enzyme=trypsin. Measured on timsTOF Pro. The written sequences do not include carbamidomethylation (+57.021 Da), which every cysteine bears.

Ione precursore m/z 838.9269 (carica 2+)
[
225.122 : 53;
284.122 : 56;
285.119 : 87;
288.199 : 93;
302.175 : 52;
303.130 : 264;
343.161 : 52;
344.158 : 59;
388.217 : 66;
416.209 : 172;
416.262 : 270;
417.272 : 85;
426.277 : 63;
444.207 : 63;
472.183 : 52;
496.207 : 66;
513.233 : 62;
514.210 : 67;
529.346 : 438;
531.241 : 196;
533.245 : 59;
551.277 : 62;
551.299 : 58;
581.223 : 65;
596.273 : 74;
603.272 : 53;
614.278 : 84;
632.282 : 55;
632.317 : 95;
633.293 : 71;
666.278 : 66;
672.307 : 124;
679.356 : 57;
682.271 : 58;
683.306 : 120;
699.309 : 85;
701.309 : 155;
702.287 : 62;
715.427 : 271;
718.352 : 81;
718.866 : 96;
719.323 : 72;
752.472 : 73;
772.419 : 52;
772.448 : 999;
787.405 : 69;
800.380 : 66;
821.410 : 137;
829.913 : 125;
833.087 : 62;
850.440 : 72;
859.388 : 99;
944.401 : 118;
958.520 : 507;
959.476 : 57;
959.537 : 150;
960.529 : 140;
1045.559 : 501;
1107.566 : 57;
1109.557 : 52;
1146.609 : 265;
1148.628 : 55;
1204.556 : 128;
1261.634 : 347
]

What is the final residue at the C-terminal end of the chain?
Arginine (R).

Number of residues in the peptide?
Residue count: 14.

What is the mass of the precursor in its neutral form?
1675.839 Da, found by subtracting 1.00728 from the m/z and multiplying the difference by 2.

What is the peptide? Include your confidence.
- STNLDTSWGWLQLR 99%

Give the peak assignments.
772.448: y6
958.520: y7
1045.559: y8
529.346: y4
1261.634: y10
715.427: y5
416.262: y3
1146.609: y9
303.130: b3
531.241: b5
416.209: b4
701.309: b7-H2O
829.913: precursor-H2O²⁺
288.199: y2
285.119: b3-H2O
614.278: b6-H2O
719.323: b7
514.210: b5-NH3
388.217: a4
444.207: internal-TNLD
513.233: b5-H2O
702.287: b7-NH3
679.356: y11-NH3²⁺
632.282: b6
343.161: internal-NLD

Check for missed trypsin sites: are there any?
Count: 0.

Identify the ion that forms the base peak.
Ion: y6. m/z: 772.448. Corresponds to the last 6 residues (GWLQLR), charge 1+.

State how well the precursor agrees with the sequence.
The calculated value is m/z 838.9232, and the resulting error is +4.4 ppm.

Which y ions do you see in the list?
y2, y3, y4, y5, y6, y7, y8, y9 and y10.